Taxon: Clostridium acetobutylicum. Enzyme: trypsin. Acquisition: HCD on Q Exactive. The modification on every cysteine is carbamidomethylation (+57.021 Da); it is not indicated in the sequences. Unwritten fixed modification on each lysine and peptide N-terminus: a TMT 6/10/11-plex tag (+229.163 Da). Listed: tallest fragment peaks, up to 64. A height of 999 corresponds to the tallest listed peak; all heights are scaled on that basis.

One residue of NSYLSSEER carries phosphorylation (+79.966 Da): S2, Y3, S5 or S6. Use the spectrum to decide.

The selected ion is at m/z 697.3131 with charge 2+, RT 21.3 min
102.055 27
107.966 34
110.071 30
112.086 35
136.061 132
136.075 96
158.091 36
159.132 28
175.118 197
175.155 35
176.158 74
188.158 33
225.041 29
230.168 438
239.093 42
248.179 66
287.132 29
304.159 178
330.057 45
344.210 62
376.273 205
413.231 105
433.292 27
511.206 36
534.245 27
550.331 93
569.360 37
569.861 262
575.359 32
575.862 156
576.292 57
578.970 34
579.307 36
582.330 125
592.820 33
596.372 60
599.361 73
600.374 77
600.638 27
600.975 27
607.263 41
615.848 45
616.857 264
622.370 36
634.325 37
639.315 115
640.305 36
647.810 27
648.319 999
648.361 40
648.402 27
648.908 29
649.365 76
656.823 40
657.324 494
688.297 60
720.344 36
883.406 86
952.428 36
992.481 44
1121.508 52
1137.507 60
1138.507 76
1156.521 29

Fits S2, not Y3: b(2) at 511.206 and y(7) at 883.406. Judged by y(5) at 607.263, y(6) at 720.344 and y(7) at 883.406, the fit is to S2 and not to S5. Looking at y(5) at 607.263, y(6) at 720.344 and y(7) at 883.406, the match is with S2, not with S6. Result: site S2, NS(+79.97)YLSSEER.

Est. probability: 99%
Explained peaks: y(1) (175.118); y(2) (304.159); y(5) (607.263); y(6) (720.344); y(7) (883.406); b(1) (344.210); b(2) (511.206); y(1)-NH3 (158.091); y(2)-NH3 (287.132); y(8)-H3PO4 (952.428); b(2)-H3PO4 (413.231); b(3)-H3PO4 (576.292); b(7)-H3PO4 (992.481); prec-H3PO4(2+) (648.319); prec-H2O(2+) (688.297); immonium E (102.055); immonium R-NH3 (112.086); immonium Y (136.075); tag ion (230.168)